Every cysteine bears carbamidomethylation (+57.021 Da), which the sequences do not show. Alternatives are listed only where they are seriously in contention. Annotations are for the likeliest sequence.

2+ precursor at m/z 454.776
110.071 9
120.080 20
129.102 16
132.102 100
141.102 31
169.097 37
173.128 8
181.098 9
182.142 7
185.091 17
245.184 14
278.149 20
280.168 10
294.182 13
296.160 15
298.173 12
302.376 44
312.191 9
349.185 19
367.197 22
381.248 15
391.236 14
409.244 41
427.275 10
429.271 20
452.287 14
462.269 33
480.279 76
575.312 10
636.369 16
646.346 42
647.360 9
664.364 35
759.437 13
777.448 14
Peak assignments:
y1: 132.102
a2: 141.102
b2: 169.097
int(PS): 185.091
y2: 245.184
int(PPT-H2O): 278.149
int(LPS-H2O): 280.168
int(PTL-H2O): 294.182
int(PPT): 296.160
int(LPS): 298.173
int(PTL): 312.191
b4-H2O: 349.185
b4: 367.197
int(PPTL): 409.244
y4: 429.271
a5: 452.287
b5-H2O: 462.269
b5: 480.279
a7: 636.369
b7-H2O: 646.346
b7-H2O+i: 647.360
b7: 664.364
b8-H2O: 759.437
b8: 777.448
Match: APPTLPSIL
Confidence in the match: 99%
Calculated mass: 907.5379 Da; Explained intensity: 80%; Bonds covered: 5 of 8; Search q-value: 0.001; Order taken from the database: A1-P2, P3-T4, P6-S7

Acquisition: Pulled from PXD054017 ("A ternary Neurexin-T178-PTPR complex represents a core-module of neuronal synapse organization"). Species listed for the study: Mus musculus and Rattus norvegicus. Sample conditions: material: brain membrane fraction; treatment: none (input membranes); method: Q Exactive HF-X, HCD top25. Proteolysis was carried out with trypsin. Fragmentation = HCD.